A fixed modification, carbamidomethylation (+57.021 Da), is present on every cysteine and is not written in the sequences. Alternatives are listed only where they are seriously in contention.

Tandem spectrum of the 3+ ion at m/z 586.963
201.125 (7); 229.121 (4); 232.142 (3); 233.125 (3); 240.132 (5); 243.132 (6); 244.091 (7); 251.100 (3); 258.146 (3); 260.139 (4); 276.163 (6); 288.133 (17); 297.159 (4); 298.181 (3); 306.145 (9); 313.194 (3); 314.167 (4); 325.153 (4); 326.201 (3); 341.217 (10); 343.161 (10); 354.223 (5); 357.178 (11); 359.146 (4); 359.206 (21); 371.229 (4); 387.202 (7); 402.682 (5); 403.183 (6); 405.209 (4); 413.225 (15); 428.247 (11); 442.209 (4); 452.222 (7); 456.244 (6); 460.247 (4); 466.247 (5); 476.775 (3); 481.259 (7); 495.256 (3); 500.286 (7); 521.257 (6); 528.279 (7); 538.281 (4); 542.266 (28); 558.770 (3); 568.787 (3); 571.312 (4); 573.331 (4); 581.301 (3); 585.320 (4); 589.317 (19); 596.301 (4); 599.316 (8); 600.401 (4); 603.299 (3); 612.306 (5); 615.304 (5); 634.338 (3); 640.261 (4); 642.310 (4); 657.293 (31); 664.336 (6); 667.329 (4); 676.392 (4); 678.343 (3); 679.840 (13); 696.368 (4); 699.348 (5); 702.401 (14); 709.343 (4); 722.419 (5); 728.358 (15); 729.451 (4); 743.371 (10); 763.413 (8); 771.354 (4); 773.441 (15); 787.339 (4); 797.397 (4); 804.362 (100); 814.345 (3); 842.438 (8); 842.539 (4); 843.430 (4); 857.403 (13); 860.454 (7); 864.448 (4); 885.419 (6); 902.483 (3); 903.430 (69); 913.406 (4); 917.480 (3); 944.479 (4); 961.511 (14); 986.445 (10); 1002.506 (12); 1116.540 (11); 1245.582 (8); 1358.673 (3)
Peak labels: y5 = 589.32, y6 +L = 702.40, y7 +A = 773.44, y8 +E = 902.48, b4 = 528.28, b5 +A = 599.32, b6 +E = 728.36, b7 +E = 857.40, b8 +E = 986.45, y2-NH3 = 201.13, y5-H2O = 571.31, b5-H2O = 581.30, a4 = 500.29
Likeliest peptide: ERLEAEEEALEELAK 90%
Molecular formula: C74H123N19O30
Calculated monoisotopic mass: 1757.8683 Da
Intensity explained: 15%
Bond coverage: 7 of 14

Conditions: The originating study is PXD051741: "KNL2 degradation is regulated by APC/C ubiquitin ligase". The sample comes from Arabidopsis thaliana. Conditions of this sample: extract: IgG bead affinity purification, in-gel tryptic digest. Proteolysis: trypsin. Instrument = maXis.